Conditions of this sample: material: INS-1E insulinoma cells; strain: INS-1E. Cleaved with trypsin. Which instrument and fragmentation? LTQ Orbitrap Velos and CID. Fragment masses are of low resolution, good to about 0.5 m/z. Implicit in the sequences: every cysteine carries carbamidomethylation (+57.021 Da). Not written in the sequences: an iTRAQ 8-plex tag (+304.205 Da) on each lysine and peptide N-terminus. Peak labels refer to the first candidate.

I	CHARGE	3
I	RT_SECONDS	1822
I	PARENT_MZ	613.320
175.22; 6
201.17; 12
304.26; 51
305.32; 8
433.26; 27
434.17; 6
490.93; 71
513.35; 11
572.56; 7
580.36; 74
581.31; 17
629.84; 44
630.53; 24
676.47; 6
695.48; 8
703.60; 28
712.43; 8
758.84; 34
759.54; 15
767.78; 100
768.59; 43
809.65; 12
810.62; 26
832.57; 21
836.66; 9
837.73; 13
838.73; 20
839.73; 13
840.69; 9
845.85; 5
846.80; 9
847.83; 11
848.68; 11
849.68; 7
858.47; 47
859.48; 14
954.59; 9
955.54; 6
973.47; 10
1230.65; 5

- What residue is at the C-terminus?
  Residue: arginine (R).

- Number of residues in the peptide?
  Peptide length = 9 residues.

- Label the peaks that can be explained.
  {"y1 +R": 175.22, "y2 +E": 304.26, "y3 +E": 433.26, "y4 +F": 580.36, "y6 +YD": 858.47, "y7 +D": 973.47, "b3²⁺ +QKD": 490.93, "b4²⁺ +Y": 572.56, "b5²⁺ +D": 629.84, "b7²⁺ +FE": 767.78, "b8²⁺ +E": 832.57, "b2-NH3": 848.68, "a2": 837.73, "y8²⁺ or b6²⁺": 703.60, "y3 M+1": 434.17, "y4 M+1": 581.31, "b2-NH3 M+1": 849.68, "y6 M+1": 859.48}

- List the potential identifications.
  QKDYDFEER
ID confidence: 0.99
Runners-up: none

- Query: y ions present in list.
  y1, y2, y3, y4, y6 and y7.